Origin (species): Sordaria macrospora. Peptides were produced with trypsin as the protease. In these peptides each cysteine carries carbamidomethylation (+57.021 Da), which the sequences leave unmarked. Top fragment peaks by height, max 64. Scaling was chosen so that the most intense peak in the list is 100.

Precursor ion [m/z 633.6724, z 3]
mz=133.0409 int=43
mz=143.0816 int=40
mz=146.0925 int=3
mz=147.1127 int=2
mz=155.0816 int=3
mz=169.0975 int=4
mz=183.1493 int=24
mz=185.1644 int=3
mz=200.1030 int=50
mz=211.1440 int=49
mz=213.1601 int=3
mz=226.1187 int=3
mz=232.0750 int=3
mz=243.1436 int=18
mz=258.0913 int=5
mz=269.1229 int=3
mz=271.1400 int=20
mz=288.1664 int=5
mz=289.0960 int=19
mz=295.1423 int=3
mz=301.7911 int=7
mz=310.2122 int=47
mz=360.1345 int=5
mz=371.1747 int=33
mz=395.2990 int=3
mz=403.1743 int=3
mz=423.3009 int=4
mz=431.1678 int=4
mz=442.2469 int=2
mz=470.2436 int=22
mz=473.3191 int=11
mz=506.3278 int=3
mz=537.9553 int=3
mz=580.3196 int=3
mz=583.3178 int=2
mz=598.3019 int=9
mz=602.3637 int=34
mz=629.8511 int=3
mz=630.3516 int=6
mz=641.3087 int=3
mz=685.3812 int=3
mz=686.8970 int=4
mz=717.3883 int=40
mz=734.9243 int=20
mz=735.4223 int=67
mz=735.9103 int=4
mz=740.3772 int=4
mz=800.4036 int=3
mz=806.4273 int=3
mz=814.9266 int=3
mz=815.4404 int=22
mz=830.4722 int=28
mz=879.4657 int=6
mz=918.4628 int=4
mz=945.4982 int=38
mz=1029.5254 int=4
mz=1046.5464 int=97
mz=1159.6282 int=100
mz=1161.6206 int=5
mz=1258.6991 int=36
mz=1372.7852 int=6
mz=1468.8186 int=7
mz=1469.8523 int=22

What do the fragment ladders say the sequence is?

Given a precursor m/z of 633.6724 and a charge of 3+, the neutral mass equals 1897.995 Da.

Series: y; read from: C-terminus; start: water plus a proton (19.018):
y1 147.1127: +128.0949 = K
y? 473.3191: +326.2064 = an unread stretch
y? 602.3637: +129.0446 = E
y? 717.3883: +115.0246 = D
y? 830.4722: +113.0839 = L/I
y? 945.4982: +115.0260 = D
y? 1046.5464: +101.0482 = T
y? 1159.6282: +113.0818 = L/I
y? 1258.6991: +99.0709 = V
Going from the last y ion to the whole peptide (MH+): 640.30 = an unread stretch

From the N-terminus, the b series, with one proton (1.007) as its origin:
b2 143.0816: +142.0743 = a mass that would fit A + A
b3 200.1030: +57.0214 = G
b4 271.1400: +71.0370 = A
b5 431.1678: +160.0278 = C(+57.02)
b7 641.3087: +210.1409 = possibly L/I + P (order not shown)
b8 740.3772: +99.0685 = V

What the steps support is [gap 142.0743]GAC[gap 210.1409]VLTDLDE[gap 326.2064]K; they leave the rest open. Any L could be I.

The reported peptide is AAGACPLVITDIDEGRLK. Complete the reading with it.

142.0743 Da is AA, whose residues add up to 142.074.
210.1409 Da is PL, whose residues add up to 210.137.
326.2064 Da is GRL, whose residues add up to 326.207.
The whole peptide comes to 1897.993 Da, against 1897.995 measured.

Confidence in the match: 0.99
Ions assigned:
- 143.0816: b2
- 147.1127: y1
- 183.1493: internal-PL-CO
- 185.1644: internal-LV-CO
- 200.1030: b3
- 211.1440: internal-PL
- 213.1601: internal-LV
- 232.0750: internal-AC
- 243.1436: a4
- 258.0913: internal-CP
- 271.1400: b4
- 289.0960: internal-GAC
- 310.2122: internal-PLV
- 360.1345: internal-AGAC
- 371.1747: internal-CPL
- 403.1743: a5
- 431.1678: b5
- 470.2436: internal-CPLV
- 473.3191: y4
- 580.3196: y10 2+
- 602.3637: y5
- 629.8511: y11 2+
- 641.3087: b7
- 717.3883: y6
- 734.9243: y13 2+
- 740.3772: b8
- 806.4273: y14-NH3 2+
- 830.4722: y7
- 945.4982: y8
- 1029.5254: y9-NH3
- 1046.5464: y9
- 1159.6282: y10
- 1258.6991: y11